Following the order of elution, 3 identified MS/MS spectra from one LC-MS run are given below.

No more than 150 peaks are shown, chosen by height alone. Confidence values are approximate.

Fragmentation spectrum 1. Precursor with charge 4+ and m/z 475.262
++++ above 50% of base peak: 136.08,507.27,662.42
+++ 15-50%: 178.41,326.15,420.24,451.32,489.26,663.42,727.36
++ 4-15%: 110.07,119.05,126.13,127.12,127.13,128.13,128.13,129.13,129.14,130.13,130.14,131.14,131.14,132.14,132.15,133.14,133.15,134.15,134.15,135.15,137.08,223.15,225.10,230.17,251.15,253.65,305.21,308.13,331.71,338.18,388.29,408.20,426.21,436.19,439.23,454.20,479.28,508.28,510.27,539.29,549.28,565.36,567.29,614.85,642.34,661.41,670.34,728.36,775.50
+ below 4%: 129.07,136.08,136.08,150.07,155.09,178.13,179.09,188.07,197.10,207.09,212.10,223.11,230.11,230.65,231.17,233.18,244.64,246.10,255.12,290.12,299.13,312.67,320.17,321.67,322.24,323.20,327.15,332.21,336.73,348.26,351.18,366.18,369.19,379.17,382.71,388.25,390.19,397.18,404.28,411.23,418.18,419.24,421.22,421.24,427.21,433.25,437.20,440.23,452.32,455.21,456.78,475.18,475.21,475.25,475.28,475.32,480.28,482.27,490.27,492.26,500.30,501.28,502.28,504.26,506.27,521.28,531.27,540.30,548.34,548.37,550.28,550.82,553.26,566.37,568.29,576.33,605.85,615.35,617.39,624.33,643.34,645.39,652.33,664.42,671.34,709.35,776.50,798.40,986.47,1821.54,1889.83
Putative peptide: [TMTpro]-DSYGATSHLPNK[TMTpro]
Match probability: 0.99
Ions assigned:
136.08  immonium Y
662.42  y3
507.27  b2
420.24  b1
663.42  y3 iso1
451.32  y1
727.36  b4
326.15  internal TSH
489.26  b2-H2O
479.28  a2
110.07  immonium H
565.36  y2
775.50  y4
508.28  b2 iso1
305.21  tag ion
134.15  reporter ion
225.10  internal SH
134.15  reporter ion
133.15  reporter ion
132.15  reporter ion
251.15  internal HL
132.14  reporter ion
338.18  internal SHL
133.14  reporter ion
131.14  reporter ion
129.13  reporter ion
670.34  b3
308.13  internal TSH-H2O
128.13  reporter ion
127.13  reporter ion
129.14  reporter ion
135.15  reporter ion
126.13  reporter ion
128.13  reporter ion
131.14  reporter ion
130.14  reporter ion
439.23  internal TSHL
137.08  immonium Y iso1
642.34  a3
130.13  reporter ion
223.15  internal HL-CO
331.71  y3++
127.12  reporter ion
614.85  y9++
728.36  b4 iso1
397.18  internal ATSH
645.39  y3-NH3
421.24  b1 iso1
776.50  y4 iso1
615.35  y9++ iso1
490.27  b2-H2O iso1
550.82  y7++
456.78  y5++
652.33  b3-H2O
197.10  internal SH-CO
452.32  y1 iso1
480.28  a2 iso1
566.37  y2 iso1
798.40  b5
548.34  y2-NH3
671.34  b3 iso1
643.34  a3 iso1
327.15  internal TSH iso1
388.25  y4++
440.23  internal TSHL iso1
664.42  y3 iso2
207.09  internal SH-H2O
212.10  internal PN
500.30  y6++
320.17  internal SHL-H2O
332.21  y3++ iso1
323.20  y3-NH3++
553.26  b8-H2O++
986.47  b7
230.11  internal GAT
605.85  y9-H2O++
129.07  internal GA
709.35  b4-H2O

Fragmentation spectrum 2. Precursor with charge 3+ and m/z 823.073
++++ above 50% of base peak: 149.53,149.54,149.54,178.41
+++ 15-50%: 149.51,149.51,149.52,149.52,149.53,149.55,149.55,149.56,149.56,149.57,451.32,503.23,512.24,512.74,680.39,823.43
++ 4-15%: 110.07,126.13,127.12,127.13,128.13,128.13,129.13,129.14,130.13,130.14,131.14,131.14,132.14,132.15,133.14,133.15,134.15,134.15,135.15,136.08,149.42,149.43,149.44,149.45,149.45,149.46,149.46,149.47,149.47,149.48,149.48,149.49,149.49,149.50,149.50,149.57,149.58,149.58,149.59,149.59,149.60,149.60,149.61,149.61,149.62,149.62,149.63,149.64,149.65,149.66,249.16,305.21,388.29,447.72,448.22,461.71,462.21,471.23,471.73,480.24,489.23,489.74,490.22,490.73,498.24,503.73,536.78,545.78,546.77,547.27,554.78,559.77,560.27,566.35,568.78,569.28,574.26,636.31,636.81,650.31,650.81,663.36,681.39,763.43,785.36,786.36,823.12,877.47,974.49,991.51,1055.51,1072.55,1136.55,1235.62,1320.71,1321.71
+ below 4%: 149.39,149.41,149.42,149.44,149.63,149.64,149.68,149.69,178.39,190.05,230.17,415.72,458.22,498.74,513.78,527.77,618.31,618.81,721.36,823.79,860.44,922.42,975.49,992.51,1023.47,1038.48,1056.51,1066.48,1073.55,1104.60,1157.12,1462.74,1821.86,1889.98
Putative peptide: [Acetyl]-M[Oxidation]DIRPNHTIYINNM[Oxidation]NDK[TMTpro]
Match probability: 0.99
Ions assigned:
512.24  b8++
503.23  b8-H2O++
451.32  y1
680.39  y3
512.74  b8++ iso1
503.73  b8-H2O++ iso1
559.77  b9-H2O++
461.71  b7++
566.35  y2
133.15  reporter ion
131.14  reporter ion
127.13  reporter ion
133.14  reporter ion
134.15  reporter ion
128.13  reporter ion
135.15  reporter ion
132.15  reporter ion
126.13  reporter ion
650.31  b10++
131.14  reporter ion
129.14  reporter ion
132.14  reporter ion
128.13  reporter ion
991.51  y6-CH4SO
471.23  y5++
569.28  b9++ iso1
129.13  reporter ion
127.12  reporter ion
560.27  b9-H2O++ iso1
130.14  reporter ion
134.15  reporter ion
568.78  b9++
785.36  b6
130.13  reporter ion
136.08  immonium Y
305.21  tag ion
650.81  b10++ iso1
877.47  y5-CH4SO
681.39  y3 iso1
462.21  b7++ iso1
1072.55  b9-CH4SO
763.43  y4-CH4SO
110.07  immonium H
1055.51  y6
1136.55  b9
1235.62  b10-CH4SO
786.36  b6 iso1
574.26  b4
471.73  y5++ iso1
663.36  y3-NH3
1023.47  b8
1038.48  y6-NH3
992.51  y6-CH4SO iso1
1056.51  y6 iso1
721.36  b6-CH4SO
190.05  b1
1104.60  y7-CH4SO
1073.55  b9-CH4SO iso1
922.42  b7
1462.74  b12-CH4SO

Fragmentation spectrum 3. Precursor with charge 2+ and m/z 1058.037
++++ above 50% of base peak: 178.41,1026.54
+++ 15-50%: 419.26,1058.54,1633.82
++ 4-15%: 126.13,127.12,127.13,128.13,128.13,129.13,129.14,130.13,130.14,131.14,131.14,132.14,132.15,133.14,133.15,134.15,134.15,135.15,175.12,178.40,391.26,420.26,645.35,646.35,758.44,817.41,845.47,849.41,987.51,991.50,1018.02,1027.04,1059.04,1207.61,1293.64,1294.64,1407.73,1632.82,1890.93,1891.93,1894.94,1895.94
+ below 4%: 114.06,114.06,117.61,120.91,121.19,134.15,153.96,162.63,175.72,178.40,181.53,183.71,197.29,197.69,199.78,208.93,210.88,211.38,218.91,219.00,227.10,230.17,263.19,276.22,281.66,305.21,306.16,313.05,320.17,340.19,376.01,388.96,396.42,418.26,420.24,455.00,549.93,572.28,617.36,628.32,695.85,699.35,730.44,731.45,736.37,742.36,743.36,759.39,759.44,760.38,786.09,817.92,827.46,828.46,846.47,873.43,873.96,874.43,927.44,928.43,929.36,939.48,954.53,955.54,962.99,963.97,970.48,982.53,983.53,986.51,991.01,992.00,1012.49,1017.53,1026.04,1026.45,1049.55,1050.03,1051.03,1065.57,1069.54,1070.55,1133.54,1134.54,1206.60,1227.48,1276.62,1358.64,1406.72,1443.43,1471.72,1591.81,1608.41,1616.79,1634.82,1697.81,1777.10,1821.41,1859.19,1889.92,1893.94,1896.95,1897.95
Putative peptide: [TMTpro]-NPEISHM[Oxidation]LNNPELMR
Match probability: 0.99
Ions assigned:
419.26  b1
645.35  b3
133.14  reporter ion
134.15  reporter ion
129.14  reporter ion
134.15  reporter ion
130.14  reporter ion
130.13  reporter ion
133.15  reporter ion
131.14  reporter ion
132.14  reporter ion
758.44  b4
135.15  reporter ion
132.15  reporter ion
131.14  reporter ion
129.13  reporter ion
128.13  reporter ion
1293.64  y11-CH4SO
127.13  reporter ion
128.13  reporter ion
127.12  reporter ion
126.13  reporter ion
391.26  a1
646.35  b3 iso1
420.26  b1 iso1
1207.61  y10-CH4SO iso1
845.47  b5
175.12  y1
1632.82  y14-CH4SO
1206.60  y10-CH4SO
1069.54  y9-CH4SO
986.51  y8
954.53  a6
759.44  b4 iso1
1070.55  y9-CH4SO iso1
305.21  tag ion
982.53  b6
1026.04  precursor-CH4SO++
1406.72  y12-CH4SO
846.47  b5 iso1
873.43  y7
874.43  y7 iso1
617.36  a3
730.44  a4
983.53  b6 iso1
1133.54  y9
955.54  a6 iso1
742.36  y6-NH3
306.16  y2
1065.57  b7-CH4SO
759.39  y6
828.46  b5-H2O iso1
827.46  b5-H2O
731.45  a4 iso1
1134.54  y9 iso1
743.36  y6-NH3 iso1
134.15  reporter ion

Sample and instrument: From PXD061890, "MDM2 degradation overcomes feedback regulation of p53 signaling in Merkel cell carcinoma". The specimen is from Homo sapiens. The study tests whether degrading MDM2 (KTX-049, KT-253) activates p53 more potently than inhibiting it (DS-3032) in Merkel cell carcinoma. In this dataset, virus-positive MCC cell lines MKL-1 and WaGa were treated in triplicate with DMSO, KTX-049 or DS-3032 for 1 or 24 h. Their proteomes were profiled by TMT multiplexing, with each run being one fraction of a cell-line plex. Digestion protease: trypsin. The mass spectrometer used was Orbitrap Fusion Lumos, with HCD as the fragmentation method.